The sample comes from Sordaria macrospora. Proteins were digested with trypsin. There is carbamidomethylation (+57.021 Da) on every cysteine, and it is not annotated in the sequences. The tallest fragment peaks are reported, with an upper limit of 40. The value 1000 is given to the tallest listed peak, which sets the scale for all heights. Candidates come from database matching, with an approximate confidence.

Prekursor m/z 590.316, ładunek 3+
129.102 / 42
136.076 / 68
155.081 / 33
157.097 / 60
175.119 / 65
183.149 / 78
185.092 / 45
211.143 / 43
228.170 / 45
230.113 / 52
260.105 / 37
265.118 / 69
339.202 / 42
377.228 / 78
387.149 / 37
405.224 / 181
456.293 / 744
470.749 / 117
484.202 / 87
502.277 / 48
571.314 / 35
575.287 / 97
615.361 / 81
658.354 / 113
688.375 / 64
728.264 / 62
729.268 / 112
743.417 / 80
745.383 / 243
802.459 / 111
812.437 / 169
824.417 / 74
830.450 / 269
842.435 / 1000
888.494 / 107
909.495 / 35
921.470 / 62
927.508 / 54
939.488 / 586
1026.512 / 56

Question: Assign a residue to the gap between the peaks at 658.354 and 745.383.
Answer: Measured gap 87.029 versus residue mass 87.032: a match to serine (S).

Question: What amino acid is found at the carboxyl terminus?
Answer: The residue is arginine (R).

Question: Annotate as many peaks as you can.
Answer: y8 842.435; y4 456.293; y9 939.488; b8 830.450; y7 745.383; b4 405.224; b8-H2O 812.437; y6 658.354; a8 802.459; internal PPSSD 484.202; b6 615.361; b7 743.417; internal PL-CO 183.149; a4 377.228; y8-H2O 824.417; y1 175.119; y9-H2O 921.470; internal SP-CO 157.097; y10 1026.512; b9 927.508; b5 502.277; internal SP 185.092; internal PL 211.143; internal PIQ 339.202; internal PSSD 387.149; b9-H2O 909.495; y5 571.314; b2 155.081

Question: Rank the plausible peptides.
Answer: GPLHPIQSPPSSDPIAR (99%)

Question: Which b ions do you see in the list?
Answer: b2, b4, b5, b6, b7, b8 and b9.

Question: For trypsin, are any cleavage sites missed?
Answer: Zero missed sites.

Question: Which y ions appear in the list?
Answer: y1, y4, y5, y6, y7, y8, y9 and y10.

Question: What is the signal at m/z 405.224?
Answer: Peak at m/z 405.224, assigned b4: the first 4 residues (GPLH), charge 1+.